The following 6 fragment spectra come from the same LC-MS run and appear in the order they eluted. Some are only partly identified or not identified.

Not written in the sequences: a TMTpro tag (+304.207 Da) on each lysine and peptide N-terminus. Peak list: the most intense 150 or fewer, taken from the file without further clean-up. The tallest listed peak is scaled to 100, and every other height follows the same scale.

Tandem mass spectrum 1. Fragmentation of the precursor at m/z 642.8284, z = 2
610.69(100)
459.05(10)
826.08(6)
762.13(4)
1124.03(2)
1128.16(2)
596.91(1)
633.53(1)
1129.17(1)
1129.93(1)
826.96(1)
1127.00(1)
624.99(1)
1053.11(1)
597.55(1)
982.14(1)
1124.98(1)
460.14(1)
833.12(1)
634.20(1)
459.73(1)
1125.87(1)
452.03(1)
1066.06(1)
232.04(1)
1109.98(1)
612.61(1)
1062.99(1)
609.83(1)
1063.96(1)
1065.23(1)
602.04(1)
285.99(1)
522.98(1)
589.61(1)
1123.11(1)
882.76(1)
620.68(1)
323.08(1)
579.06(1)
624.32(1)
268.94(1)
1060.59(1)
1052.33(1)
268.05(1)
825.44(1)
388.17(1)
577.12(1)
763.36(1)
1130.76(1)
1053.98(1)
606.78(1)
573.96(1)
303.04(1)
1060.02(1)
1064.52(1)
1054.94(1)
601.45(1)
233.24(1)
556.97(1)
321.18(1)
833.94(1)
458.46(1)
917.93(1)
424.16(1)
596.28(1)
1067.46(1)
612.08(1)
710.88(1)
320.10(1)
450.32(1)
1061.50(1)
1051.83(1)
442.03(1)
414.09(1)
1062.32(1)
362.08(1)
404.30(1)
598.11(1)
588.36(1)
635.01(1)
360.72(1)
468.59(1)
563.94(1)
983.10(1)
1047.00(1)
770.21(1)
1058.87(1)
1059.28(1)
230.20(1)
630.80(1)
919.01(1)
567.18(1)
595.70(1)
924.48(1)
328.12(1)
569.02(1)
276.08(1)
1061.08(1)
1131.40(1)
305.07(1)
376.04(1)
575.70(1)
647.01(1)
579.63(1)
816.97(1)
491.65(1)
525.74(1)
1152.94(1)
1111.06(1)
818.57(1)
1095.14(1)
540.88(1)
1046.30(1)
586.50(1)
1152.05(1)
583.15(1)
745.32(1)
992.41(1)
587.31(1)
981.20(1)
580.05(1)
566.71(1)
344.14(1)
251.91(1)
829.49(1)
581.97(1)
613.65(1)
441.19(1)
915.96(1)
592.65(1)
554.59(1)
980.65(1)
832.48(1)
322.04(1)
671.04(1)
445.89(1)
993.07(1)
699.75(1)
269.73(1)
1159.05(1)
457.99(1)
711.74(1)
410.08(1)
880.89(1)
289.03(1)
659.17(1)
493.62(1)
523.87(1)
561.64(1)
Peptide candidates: no peptide assigned
Measured neutral mass: 1283.642 Da

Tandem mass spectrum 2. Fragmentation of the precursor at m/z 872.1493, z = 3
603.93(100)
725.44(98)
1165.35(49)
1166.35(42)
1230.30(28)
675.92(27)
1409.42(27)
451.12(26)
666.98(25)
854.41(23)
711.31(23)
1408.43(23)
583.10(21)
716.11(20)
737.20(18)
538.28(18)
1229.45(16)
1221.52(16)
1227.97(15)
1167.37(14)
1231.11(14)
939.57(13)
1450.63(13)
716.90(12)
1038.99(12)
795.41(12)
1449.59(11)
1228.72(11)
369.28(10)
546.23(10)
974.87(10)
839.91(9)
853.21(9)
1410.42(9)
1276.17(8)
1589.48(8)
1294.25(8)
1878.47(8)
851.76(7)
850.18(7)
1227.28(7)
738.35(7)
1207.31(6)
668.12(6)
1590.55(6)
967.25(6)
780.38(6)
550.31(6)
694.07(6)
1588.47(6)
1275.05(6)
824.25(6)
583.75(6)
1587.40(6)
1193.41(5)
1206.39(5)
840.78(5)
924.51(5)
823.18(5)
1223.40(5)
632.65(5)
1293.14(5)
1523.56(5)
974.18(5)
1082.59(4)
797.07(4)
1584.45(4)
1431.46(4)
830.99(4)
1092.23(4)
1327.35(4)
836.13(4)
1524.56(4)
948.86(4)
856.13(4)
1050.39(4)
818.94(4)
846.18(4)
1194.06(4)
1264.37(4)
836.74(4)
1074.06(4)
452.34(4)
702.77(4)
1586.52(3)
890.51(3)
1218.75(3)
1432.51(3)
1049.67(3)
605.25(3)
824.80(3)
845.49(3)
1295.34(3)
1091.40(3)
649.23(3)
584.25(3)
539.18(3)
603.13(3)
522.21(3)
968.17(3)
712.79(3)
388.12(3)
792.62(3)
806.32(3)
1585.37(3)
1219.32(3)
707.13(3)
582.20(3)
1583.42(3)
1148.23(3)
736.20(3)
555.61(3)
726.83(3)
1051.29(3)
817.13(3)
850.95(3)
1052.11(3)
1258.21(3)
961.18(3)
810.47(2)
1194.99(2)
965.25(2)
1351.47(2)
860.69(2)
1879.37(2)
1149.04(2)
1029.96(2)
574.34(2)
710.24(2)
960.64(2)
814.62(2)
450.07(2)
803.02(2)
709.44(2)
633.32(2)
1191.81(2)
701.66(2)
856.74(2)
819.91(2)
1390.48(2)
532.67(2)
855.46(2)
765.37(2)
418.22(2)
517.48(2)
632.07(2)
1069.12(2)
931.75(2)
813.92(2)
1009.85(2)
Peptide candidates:
1) KPQEN[+0.9840]GSVPTNWESK - 0.95
Error: +1.5 ppm
Intensity explained: 46%
Bond coverage: 11 of 14
Measured neutral mass: 2613.426 Da
Residues the ladder does not order: P2-E4, P9-T10
Marked peaks:
- 451.12: y1 +K
- 538.28: y2 +S
- 853.21: y4 +WE
- 967.25: y5 +N
- 1165.35: y7 +PT
- 583.10: y7 2+
- 1264.37: y8 +V
- 1351.47: y9 +S
- 1408.43: y10 +G
- 1523.56: y11 +N[+0.9840]
- 939.57: y14 2+ +PQE
- 737.20: b1 +K
- 369.28: b1 2+
- 1091.40: b4 +PQE
- 546.23: b4 2+
- 1206.39: b5 +N[+0.9840]
- 603.93: b5 2+
- 1449.59: b8 +GSV
- 725.44: b8 2+
- 974.87: b12 2+
- 1038.99: b13 2+ +E
- 716.11: b8-H2O 2+
- 806.32: a2
- 675.92: b7 2+ or y9 2+
- 539.18: y2 isotope
- 738.35: b1 isotope
- 968.17: y5 isotope
- 1166.35: y7 isotope
- 1524.56: y11 isotope

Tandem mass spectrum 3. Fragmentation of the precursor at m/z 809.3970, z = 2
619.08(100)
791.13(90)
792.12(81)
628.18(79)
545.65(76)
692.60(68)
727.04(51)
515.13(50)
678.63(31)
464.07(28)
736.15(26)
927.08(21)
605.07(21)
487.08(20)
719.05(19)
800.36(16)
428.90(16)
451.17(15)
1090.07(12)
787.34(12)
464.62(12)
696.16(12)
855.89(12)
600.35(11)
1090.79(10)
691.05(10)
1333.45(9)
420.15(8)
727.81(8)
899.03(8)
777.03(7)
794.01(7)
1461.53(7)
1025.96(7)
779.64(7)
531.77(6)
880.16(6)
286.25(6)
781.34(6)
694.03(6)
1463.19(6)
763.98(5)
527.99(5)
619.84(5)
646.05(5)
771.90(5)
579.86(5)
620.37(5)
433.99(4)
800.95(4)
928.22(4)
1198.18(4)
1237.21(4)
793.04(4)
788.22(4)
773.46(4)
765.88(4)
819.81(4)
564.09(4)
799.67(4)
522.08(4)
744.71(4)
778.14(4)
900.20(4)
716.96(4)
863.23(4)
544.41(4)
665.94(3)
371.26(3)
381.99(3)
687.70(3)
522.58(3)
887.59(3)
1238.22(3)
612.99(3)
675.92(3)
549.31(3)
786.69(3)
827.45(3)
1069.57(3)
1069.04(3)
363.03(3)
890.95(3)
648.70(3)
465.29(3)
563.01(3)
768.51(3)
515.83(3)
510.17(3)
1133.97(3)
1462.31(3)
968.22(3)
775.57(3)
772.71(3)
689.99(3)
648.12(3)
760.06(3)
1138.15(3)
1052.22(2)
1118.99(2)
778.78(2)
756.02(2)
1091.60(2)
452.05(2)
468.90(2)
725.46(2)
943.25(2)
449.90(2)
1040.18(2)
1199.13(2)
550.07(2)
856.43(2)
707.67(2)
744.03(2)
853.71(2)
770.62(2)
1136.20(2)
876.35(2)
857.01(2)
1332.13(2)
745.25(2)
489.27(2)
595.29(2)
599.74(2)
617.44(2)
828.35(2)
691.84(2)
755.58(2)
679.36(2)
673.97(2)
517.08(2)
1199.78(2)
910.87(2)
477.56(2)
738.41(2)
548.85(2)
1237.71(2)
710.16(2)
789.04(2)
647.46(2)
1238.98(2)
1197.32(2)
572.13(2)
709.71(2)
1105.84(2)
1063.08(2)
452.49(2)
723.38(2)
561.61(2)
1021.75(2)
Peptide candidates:
1) DEVAHAYFFSQ - 0.98
Error: -0.1 ppm
Intensity explained: 31%
Bond coverage: 8 of 10
From protein: ribonucleoside-diphosphate reductase (4, B6V2N0)
Measured neutral mass: 1616.779 Da
Residues the ladder does not order: E2-V3, H5-A6
Marked peaks:
- 527.99: y4
- 691.05: y5 +Y
- 1198.18: y10
- 420.15: b1 +D
- 648.12: b3 +EV
- 719.05: b4 +A
- 927.08: b6 +HA
- 464.07: b6 2+
- 1090.07: b7 +Y
- 545.65: b7 2+
- 619.08: b8 2+ +F
- 692.60: b9 2+ +F
- 736.15: b10 2+ +S
- 744.03: y6-H2O
- 800.36: precursor-H2O 2+
- 928.22: b6 isotope
- 1199.13: y10 isotope

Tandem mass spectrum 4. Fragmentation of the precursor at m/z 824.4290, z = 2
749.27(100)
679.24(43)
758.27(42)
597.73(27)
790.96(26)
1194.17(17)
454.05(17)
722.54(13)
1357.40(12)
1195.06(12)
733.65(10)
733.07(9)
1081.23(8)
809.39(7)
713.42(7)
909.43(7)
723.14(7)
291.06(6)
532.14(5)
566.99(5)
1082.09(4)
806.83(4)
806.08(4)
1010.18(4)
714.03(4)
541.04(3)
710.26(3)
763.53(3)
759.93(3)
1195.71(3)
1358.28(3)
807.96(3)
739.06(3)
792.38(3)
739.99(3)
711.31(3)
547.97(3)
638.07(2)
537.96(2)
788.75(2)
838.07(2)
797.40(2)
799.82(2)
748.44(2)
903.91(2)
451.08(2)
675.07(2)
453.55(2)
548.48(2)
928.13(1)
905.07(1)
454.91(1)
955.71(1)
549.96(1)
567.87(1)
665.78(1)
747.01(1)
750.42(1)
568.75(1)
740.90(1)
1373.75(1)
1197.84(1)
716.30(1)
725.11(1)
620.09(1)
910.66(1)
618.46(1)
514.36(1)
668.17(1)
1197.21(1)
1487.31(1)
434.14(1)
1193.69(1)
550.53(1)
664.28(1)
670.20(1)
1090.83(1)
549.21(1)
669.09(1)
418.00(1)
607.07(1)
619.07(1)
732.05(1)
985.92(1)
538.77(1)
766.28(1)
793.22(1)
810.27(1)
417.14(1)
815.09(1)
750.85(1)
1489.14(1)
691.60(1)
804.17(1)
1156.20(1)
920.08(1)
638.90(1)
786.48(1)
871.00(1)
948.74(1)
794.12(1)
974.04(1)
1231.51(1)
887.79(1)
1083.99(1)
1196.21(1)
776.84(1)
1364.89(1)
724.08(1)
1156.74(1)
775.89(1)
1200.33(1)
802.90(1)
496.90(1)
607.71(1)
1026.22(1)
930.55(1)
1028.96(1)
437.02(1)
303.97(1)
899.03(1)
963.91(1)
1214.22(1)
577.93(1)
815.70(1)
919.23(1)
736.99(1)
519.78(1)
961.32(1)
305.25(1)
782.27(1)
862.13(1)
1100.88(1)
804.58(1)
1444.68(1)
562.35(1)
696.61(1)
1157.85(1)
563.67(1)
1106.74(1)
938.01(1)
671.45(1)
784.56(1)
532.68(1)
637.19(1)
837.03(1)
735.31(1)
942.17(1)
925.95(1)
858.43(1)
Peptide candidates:
1) ELYQATAIYSAN - 0.99
Error: -2.5 ppm
Intensity explained: 15%
Bond coverage: 6 of 11
Measured neutral mass: 1646.843 Da
Residues the ladder does not order: E1-Y3, Q4-A5, S10-N12
Marked peaks:
- 291.06: y3 +SAN
- 454.05: y4 +Y
- 566.99: y5 +I
- 638.07: y6 +A
- 739.06: y7 +T
- 710.26: b3 +ELY
- 909.43: b5 +QA
- 1010.18: b6 +T
- 1081.23: b7 +A
- 1357.40: b9 +IY
- 792.38: y8-H2O
- 454.91: y4 isotope
- 567.87: y5 isotope
- 638.90: y6 isotope
- 793.22: y8-H2O isotope
- 1082.09: b7 isotope
- 1358.28: b9 isotope

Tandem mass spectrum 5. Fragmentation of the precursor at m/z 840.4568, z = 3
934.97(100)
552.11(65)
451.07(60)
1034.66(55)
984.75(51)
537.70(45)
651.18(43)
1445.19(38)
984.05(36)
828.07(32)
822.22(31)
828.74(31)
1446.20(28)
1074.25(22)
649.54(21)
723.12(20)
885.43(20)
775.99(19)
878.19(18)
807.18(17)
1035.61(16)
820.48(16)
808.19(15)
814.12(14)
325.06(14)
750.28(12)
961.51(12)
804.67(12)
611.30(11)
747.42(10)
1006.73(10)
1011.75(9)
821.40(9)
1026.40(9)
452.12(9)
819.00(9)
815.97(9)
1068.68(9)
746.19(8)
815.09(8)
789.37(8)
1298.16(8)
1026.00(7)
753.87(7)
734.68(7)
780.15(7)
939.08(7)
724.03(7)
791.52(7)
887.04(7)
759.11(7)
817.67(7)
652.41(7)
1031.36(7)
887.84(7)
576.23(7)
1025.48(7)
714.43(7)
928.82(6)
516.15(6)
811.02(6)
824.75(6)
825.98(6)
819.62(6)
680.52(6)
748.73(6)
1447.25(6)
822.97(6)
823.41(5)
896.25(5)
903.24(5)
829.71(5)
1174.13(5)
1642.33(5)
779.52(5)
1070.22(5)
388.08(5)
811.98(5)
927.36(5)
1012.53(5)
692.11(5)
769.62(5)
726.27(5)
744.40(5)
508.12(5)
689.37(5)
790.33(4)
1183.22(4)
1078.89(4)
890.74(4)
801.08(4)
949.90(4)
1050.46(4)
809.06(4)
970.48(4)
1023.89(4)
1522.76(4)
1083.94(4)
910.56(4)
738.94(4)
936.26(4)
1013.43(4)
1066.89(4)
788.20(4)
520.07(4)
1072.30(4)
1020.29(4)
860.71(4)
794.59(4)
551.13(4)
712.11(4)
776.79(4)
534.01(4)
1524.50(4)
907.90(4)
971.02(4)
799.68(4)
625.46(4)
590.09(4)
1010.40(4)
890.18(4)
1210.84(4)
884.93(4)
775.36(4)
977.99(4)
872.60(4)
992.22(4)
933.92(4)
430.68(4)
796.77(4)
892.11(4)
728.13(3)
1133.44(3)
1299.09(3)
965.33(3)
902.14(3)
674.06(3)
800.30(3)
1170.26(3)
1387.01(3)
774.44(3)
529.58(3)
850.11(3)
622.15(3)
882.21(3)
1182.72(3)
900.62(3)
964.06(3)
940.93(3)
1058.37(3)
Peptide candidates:
1) GVEYGETEEFPVQVVTK - 0.99
Error: +1.3 ppm
Intensity explained: 42%
Bond coverage: 8 of 16
Measured neutral mass: 2518.349 Da
Residues the ladder does not order: G1-E3, Y4-E9, P11-V12
Marked peaks:
- 451.07: y1 +K
- 552.11: y2 +T
- 651.18: y3 +V
- 750.28: y4 +V
- 878.19: y5 +Q
- 1074.25: y7 +PV
- 537.70: y7 2+
- 611.30: y8 2+ +F
- 590.09: b3 +GVE
- 649.54: b9 2+
- 1445.19: b10 +F
- 723.12: b10 2+
- 885.43: b13 2+ +PVQ
- 934.97: b14 2+ +V
- 984.75: b15 2+ +V
- 1034.66: b16 2+ +T
- 452.12: y1 isotope
- 1446.20: b10 isotope

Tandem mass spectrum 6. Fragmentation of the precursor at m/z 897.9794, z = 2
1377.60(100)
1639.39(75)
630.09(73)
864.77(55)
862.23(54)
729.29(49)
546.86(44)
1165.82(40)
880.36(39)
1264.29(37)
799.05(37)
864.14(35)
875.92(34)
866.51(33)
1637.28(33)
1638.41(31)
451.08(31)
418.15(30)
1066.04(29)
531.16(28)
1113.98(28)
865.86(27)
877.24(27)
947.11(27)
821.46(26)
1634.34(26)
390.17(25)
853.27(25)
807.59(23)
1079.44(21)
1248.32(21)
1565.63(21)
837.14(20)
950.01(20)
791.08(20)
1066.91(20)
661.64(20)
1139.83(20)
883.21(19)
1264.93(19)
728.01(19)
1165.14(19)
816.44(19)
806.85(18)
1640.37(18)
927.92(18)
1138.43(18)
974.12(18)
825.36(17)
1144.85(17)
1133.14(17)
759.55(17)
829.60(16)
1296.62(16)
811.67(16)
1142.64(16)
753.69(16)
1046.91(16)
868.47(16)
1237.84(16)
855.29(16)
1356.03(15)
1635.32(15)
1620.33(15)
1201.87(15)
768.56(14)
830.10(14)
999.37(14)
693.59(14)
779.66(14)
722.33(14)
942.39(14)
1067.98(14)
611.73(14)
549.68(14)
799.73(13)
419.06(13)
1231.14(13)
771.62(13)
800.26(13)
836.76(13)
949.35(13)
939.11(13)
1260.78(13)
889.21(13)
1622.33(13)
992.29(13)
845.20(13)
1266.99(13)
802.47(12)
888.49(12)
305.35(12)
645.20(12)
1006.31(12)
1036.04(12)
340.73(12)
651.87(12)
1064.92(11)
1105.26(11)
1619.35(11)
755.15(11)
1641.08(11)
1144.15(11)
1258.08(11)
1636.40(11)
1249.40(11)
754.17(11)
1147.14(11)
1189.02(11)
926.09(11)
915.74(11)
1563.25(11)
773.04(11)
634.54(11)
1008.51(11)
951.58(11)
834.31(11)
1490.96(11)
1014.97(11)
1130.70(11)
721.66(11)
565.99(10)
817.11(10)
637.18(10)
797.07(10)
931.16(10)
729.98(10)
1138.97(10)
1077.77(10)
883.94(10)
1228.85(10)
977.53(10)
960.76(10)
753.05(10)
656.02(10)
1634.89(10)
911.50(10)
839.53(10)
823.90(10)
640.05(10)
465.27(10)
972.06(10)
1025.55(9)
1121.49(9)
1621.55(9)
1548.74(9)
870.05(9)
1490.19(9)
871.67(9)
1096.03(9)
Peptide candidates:
1) LLVVFQEDENER - 0.98
Error: -2.3 ppm
Intensity explained: 16%
Bond coverage: 5 of 11
Measured neutral mass: 1793.944 Da
Residues the ladder does not order: L1-L2, F5-Q6, E7-D8, E9-R12
Marked peaks:
- 546.86: y4
- 791.08: y6 +ED
- 1165.14: y9 +VFQ
- 1264.29: y10 +V
- 531.16: b2 +LL
- 630.09: b3 +V
- 729.29: b4 +V
- 390.17: a1
- 418.15: b1 or y3
- 1377.60: y11 or b9

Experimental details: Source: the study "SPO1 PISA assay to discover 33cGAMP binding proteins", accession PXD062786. The specimen is from Bacillus phage SPO1. Conditions of this sample: material: phage-infected cell lysate; extract: soluble protein after heat treatment (PISA); multiplexed conditions: buffer control, 3′3′-cGAMP 200 µM, 3′3′-cGG 200 µM; heat gradient 48–58 °C. Proteins were digested with trypsin. Fragment spectra were generated by CID and measured on Orbitrap Eclipse. Expect fragment mass errors of up to 0.5 m/z.